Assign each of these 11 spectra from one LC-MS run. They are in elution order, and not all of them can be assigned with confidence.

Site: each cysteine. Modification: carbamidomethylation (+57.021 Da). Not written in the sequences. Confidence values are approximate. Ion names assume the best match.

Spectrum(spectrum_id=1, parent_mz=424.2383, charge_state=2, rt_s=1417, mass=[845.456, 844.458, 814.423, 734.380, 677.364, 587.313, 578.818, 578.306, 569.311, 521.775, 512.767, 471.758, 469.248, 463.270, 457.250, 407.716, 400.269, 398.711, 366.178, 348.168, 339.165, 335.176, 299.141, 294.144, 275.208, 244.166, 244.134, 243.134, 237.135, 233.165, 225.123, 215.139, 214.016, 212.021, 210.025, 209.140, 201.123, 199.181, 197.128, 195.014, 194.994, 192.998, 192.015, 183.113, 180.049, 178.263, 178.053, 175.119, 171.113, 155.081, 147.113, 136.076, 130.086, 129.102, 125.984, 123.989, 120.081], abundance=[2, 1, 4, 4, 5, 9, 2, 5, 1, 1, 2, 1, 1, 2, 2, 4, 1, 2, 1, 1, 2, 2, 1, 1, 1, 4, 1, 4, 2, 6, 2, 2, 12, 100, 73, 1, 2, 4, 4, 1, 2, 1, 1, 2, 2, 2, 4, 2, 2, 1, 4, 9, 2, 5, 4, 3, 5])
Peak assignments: 147.113 y1+, 677.364 y6+, 734.380 y7+, 171.113 b2+, 129.102 y1-H2O+, 130.086 y1-NH3+
Candidates:
* LGVGICTK: 65%
* LFGATNPK: 10%
The evidence is split between these peptides.

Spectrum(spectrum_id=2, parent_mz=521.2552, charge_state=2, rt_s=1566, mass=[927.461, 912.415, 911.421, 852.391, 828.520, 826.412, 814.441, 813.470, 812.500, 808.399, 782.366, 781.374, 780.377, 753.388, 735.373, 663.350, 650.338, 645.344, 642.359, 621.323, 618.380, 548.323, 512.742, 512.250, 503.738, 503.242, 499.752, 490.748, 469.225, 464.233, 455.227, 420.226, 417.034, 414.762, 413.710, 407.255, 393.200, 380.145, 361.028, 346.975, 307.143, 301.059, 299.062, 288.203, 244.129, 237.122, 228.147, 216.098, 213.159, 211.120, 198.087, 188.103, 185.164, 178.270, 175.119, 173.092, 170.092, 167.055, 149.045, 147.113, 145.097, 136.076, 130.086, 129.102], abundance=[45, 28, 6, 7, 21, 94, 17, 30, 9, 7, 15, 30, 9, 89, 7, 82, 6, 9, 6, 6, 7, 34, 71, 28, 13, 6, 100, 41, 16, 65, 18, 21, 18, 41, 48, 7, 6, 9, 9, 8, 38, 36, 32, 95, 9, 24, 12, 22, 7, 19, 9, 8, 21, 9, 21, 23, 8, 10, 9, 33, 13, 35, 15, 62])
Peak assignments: 147.113 y1+, 307.143 y2+, 420.226 y3+, 548.323 y4+, 663.350 y5+, 826.412 y6+, 413.710 y6++, 927.461 y7+, 464.233 y7++, 216.098 b2+, 735.373 b6+, 129.102 y1-H2O+, 130.086 y1-NH3+, 645.344 y5-H2O+, 808.399 y6-H2O+, 455.227 y7-H2O++, 198.087 b2-H2O+, 188.103 a2+, 512.250 precursor-H2O++, 512.742 precursor-NH3++, 244.129 internal-DK, 380.145 internal-TYD, 136.076 imm. Y
Candidates:
* (+43.01)-ATYDKLCK: 85%
Formula: C44H72N12O15S; Precursor mass error: -0.2 ppm; Backbone bonds with an ion: 7 of 7

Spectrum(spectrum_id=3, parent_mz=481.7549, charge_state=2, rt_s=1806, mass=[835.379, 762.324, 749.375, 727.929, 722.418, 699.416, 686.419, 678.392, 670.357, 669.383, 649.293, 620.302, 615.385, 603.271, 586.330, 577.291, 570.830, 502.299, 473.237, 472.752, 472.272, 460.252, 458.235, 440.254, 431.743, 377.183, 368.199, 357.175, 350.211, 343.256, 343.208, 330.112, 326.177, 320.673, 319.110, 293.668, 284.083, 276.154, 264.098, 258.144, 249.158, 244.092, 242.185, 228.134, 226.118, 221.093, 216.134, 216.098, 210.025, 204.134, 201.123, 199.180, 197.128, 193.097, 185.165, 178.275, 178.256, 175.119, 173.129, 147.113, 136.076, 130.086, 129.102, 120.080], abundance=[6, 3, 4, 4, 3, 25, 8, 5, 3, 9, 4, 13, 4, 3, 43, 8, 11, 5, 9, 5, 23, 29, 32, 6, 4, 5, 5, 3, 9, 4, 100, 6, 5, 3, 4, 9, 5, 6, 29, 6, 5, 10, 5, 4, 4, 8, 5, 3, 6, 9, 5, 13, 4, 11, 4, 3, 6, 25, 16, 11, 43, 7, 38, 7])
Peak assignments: 175.119 y1+, 343.208 y3+, 458.235 y4+, 586.330 y5+, 293.668 y5++, 699.416 y6+, 350.211 y6++, 431.743 y7++, 264.098 b2+, 377.183 b3+, 620.302 b5+, 603.271 b5-NH3+, 472.752 precursor-H2O++, 242.185 internal-LK, 136.076 imm. Y
Candidates:
* (+43.01)-GYLKDPAR: 85%
Formula: C42H67N13O13; Precursor mass error: -3.0 ppm; Backbone bonds with an ion: 6 of 7

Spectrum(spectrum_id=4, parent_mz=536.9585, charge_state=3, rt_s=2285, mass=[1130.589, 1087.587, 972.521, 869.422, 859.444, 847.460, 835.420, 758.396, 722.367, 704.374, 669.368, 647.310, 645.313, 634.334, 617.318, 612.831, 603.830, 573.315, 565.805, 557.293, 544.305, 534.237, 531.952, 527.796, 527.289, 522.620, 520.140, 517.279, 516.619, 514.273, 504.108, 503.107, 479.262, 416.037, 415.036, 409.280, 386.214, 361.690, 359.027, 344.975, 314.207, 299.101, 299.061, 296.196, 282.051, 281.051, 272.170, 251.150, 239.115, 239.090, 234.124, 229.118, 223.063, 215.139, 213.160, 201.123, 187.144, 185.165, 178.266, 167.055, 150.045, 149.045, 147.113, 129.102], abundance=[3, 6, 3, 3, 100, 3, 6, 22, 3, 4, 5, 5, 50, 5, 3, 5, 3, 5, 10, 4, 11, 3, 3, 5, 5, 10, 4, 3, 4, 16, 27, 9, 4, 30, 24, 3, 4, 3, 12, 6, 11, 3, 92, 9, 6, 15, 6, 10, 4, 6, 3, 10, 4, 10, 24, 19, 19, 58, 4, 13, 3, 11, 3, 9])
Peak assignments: 147.113 y1+, 517.279 y8++, 565.805 y9++, 634.334 y10++, 229.118 b2+, 479.262 b4+, 129.102 y1-H2O+, 557.293 y9-NH3++, 201.123 a2+, 314.207 a3+
Candidates:
* DLLHPSLEEEK(+43.01)KK: 20%
* DLLHPSLEEEKK(+43.01)K: 15%
Too few site-determining ions to place the modification firmly.

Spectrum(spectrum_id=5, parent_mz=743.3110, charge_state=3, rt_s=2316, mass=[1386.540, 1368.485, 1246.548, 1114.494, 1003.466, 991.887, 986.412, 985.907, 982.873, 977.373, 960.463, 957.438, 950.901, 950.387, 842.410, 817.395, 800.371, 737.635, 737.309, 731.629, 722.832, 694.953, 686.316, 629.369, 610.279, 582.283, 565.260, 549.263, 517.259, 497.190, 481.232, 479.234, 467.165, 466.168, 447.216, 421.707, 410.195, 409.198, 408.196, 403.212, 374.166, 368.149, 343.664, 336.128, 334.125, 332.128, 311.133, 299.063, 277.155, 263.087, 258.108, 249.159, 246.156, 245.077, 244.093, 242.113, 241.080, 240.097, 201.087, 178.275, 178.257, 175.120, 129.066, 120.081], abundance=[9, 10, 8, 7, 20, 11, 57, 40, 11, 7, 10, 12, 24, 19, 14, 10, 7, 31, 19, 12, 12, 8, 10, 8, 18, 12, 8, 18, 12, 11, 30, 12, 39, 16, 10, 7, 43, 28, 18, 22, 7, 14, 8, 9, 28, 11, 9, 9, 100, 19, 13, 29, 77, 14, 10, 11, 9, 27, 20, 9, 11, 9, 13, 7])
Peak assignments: 175.120 y1+, 246.156 y2+, 549.263 y5+, 686.316 y6+, 343.664 y6++, 842.410 y8+, 421.707 y8++, 957.438 y9+, 950.387 y18++, 985.907 y19++, 258.108 b2+, 991.887 b19++, 240.097 b2-H2O+, 241.080 b2-NH3+, 311.133 b3-H2O+, 1368.485 b13-H2O+, 982.873 b19-H2O++, 737.309 precursor-H2O+++, 737.635 precursor-NH3+++, 120.081 imm. F, 986.412 y19++ iso1
Candidates:
* EQAGGDATENFEDVGHSTDAR plus a sodium ion in place of a proton (+21.982 Da), site not determined: 40%

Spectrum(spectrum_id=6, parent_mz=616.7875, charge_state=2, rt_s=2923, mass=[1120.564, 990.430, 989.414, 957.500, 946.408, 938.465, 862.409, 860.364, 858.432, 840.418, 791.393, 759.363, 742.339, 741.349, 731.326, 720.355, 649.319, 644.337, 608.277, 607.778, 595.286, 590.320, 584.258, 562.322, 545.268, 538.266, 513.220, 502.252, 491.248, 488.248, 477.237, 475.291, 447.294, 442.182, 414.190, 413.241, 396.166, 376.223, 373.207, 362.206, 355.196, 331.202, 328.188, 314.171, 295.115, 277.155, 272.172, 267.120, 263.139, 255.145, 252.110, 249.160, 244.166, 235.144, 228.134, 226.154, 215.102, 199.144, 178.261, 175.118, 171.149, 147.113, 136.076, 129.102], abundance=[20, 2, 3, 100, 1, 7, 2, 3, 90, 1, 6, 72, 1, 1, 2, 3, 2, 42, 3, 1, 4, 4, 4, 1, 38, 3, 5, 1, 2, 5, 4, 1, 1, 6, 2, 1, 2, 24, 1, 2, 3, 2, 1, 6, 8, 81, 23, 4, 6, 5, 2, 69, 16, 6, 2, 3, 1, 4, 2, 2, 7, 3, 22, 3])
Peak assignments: none
Candidates: unknown

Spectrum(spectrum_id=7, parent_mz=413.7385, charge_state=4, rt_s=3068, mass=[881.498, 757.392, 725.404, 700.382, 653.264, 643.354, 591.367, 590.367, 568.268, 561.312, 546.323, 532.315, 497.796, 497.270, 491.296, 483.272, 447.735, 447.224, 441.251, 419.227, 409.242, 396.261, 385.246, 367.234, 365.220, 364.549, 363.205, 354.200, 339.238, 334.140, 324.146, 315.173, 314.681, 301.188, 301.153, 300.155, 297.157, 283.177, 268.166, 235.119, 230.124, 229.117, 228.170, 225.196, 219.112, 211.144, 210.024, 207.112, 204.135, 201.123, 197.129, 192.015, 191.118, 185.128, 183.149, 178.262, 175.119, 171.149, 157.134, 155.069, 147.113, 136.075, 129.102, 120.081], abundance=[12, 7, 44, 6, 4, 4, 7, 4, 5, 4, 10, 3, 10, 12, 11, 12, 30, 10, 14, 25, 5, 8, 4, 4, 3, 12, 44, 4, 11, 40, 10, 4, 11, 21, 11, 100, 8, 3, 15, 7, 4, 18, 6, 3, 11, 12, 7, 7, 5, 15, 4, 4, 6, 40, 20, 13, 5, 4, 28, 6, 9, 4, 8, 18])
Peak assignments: 175.119 y1+, 363.205 y3+, 491.296 y4+, 314.681 y5++, 725.404 y6+, 881.498 y8+, 441.251 y8++, 497.796 y9++, 546.323 y10++, 364.549 y10+++, 219.112 b2+, 334.140 b3+, 447.224 b4+, 354.200 y6-H2O++, 191.118 a2+, 419.227 a4+, 268.166 internal-PLG, 300.155 internal-ADI, 367.234 internal-PLGV, 120.081 imm. F
Candidates:
* FADILPLGVPHKTSR via the M+1 peak: 99%
Formula: C76H123N21O20; Backbone bonds with an ion: 11 of 14

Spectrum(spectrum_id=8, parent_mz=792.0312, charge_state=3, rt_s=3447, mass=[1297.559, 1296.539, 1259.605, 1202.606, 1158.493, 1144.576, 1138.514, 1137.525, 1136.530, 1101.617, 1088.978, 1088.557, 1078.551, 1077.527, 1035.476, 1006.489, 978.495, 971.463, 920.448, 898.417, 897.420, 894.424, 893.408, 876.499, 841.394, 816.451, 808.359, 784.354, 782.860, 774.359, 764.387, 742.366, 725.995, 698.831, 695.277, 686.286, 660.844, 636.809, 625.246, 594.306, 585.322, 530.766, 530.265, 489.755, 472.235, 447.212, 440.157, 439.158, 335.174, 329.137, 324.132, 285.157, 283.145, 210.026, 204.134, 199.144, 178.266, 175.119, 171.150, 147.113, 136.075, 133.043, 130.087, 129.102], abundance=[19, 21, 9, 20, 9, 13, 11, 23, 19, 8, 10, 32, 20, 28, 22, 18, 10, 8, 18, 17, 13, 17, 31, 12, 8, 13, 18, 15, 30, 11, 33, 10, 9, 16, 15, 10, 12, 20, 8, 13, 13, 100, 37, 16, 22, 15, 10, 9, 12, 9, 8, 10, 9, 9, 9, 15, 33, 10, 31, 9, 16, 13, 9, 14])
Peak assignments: 147.113 y1+, 204.134 y2+, 335.174 y3+, 472.235 y4+, 585.322 y5+, 920.448 y8+, 1035.476 y9+, 1136.530 y10+, 1296.539 y11+, 1137.525 y22++, 199.144 b2+, 594.306 b7+, 893.408 b10+, 447.212 b10++, 1006.489 b11+, 1077.527 b12+, 129.102 y1-H2O+, 130.087 y1-NH3+, 530.265 b12-H2O++, 171.150 a2+, 978.495 a11+, 133.043 imm. C(cam), 530.766 b12-H2O++ iso1
Candidates:
* VVGGGHSPSDIACTDGFMIHMGK via the M+1 peak: 99%
Formula: C100H157N29O32S3; Backbone bonds with an ion: 14 of 22

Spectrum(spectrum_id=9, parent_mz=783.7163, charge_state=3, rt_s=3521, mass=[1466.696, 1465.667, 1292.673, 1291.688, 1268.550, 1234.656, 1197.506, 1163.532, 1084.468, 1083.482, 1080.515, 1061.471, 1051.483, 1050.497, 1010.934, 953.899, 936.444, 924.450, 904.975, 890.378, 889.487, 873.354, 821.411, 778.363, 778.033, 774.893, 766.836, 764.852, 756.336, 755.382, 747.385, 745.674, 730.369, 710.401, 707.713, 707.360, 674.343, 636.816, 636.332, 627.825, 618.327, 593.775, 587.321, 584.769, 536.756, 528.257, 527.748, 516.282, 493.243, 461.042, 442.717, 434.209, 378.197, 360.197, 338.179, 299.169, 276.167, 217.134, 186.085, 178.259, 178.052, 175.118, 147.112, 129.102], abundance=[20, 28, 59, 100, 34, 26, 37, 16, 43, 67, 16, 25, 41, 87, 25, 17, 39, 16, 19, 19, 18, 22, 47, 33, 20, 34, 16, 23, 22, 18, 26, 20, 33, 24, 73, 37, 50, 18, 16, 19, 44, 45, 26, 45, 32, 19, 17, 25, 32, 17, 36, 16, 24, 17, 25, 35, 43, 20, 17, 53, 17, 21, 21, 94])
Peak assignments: 175.118 y1+, 360.197 y3+, 516.282 y5+, 587.321 y6+, 674.343 y7+, 821.411 y8+, 936.444 y9+, 1050.497 y10+, 1465.667 y14+, 618.327 b5+, 755.382 b6+, 378.197 b6++, 442.717 b7++, 493.243 b8++, 536.756 b9++, 593.775 b10++, 764.852 b13++, 434.209 b7-NH3++, 527.748 b9-H2O++, 584.769 b10-H2O++, 756.336 b13-NH3++, 778.033 precursor-NH3+++, 299.169 internal-AGVA, 778.363 precursor-NH3+++ iso1
Candidates:
* (+43.01)-RLTGFHETSNINDFSAGVANR: 75%

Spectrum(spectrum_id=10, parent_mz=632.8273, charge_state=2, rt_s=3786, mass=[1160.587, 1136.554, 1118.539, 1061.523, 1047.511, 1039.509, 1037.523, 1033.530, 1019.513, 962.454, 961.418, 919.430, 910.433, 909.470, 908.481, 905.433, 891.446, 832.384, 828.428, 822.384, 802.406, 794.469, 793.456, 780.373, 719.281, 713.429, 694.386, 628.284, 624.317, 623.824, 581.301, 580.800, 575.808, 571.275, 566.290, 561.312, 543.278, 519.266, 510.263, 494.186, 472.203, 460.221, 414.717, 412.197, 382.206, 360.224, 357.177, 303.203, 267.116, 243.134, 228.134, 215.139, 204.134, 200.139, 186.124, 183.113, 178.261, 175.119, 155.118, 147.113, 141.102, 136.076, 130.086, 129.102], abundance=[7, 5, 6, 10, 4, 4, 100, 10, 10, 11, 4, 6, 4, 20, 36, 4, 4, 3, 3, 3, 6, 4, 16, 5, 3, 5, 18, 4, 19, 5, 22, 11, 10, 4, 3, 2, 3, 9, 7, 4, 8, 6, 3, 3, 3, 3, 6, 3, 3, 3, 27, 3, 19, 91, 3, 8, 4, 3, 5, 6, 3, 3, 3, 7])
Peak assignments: none
Candidates: no confident match

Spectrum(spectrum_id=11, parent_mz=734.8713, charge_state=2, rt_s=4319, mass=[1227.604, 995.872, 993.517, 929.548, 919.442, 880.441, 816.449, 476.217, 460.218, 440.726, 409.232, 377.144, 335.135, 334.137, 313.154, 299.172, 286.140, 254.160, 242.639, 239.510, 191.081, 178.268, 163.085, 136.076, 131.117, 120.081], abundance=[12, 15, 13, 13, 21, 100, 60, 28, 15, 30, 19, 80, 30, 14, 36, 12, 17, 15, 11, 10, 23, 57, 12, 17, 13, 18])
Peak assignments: 409.232 y3+, 880.441 y7+, 440.726 y7++, 993.517 y8+, 191.081 b1+, 377.144 b3+, 476.217 b4+, 816.449 y7-CH4SO+, 163.085 a1+, 286.140 internal-ADV, 120.081 imm. F
Candidates:
* (+43.01)-FADVIPM(+15.99)NLPHR: 40%

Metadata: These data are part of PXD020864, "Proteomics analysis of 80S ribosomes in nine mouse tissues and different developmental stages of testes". Sample organism: Mus musculus. The sample: material: liver; time: adult; extract: 80S ribosome (monosome) proteins. For digestion, trypsin was used. Mass spectrometer Orbitrap Fusion Lumos, fragmentation HCD.